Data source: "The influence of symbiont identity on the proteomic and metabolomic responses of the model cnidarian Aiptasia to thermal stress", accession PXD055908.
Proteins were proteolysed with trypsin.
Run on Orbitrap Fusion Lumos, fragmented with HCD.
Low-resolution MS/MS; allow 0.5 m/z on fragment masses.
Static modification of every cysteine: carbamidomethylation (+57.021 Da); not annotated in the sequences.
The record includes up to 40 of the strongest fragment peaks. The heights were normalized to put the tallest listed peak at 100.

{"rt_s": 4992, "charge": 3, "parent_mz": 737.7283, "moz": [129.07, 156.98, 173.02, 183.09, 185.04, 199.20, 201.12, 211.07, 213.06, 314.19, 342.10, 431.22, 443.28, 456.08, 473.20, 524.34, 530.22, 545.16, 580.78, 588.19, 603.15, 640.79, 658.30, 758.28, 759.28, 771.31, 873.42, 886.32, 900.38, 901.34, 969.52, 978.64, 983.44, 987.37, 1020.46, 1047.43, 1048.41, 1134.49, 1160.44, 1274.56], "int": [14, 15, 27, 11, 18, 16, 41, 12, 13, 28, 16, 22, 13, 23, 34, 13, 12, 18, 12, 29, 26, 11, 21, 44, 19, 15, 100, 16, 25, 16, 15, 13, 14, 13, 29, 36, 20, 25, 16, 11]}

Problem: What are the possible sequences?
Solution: GVVPLAGTLEEGTTQGLDGLAGR - almost certain

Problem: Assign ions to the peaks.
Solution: 129.07 a2; 156.98 b2; 456.08 y5-NH3; 473.20 y5; 545.16 y11²⁺; 588.19 y6; 758.28 y8; 759.28 y8+i; 873.42 y18²⁺; 886.32 y9; 969.52 y20-H2O²⁺ or y10-H2O; 978.64 y20²⁺; 987.37 y10; 1274.56 y13

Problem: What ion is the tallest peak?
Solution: What appears at m/z 873.42 is y18²⁺, namely the last 18 residues (AGTLEEGTTQGLDGLAGR), charge 2+.

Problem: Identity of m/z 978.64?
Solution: That's y20²⁺ at m/z 978.64, in other words the last 20 residues (PLAGTLEEGTTQGLDGLAGR), charge 2+.

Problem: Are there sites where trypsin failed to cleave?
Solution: The peptide contains none.